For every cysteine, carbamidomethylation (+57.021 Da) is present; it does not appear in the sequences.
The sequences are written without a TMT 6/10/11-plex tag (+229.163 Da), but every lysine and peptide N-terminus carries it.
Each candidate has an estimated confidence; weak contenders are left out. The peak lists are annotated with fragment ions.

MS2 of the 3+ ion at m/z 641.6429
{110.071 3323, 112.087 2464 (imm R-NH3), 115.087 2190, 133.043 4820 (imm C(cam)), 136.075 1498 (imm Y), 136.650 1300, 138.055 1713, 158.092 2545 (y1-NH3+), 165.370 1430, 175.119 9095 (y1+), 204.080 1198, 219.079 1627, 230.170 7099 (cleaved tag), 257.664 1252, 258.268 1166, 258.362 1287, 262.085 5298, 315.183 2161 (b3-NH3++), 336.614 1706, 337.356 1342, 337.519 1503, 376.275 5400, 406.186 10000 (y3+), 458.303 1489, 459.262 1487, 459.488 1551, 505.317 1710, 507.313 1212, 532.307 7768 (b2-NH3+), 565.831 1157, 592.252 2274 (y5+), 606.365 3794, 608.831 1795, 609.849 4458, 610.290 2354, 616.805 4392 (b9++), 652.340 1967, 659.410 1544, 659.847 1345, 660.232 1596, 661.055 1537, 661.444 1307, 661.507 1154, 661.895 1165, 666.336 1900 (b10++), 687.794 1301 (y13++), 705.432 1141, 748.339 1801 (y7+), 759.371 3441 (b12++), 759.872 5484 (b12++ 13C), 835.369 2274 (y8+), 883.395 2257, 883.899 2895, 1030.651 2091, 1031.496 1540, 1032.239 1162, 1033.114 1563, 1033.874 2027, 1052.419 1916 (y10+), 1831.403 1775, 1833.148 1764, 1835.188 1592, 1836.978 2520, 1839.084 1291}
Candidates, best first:
  YRPPQGCSGVADCAR (confidence 99%)
Formula: C76[13C]4H128N25[15N]O25S2
Explained intensity: 45%
Bond coverage: 8 of 14
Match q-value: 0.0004
Source protein: Pre-B-cell leukemia transcription factor-interacting protein 1 (Pbxip1, Q3TVI8)
Position in protein: 578-592
Species: Mus musculus
Neutral mass: 1921.907 Da

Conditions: Species of origin: Mus musculus. Protease used: trypsin. Instrument used: Q Exactive. Fragmentation used: HCD.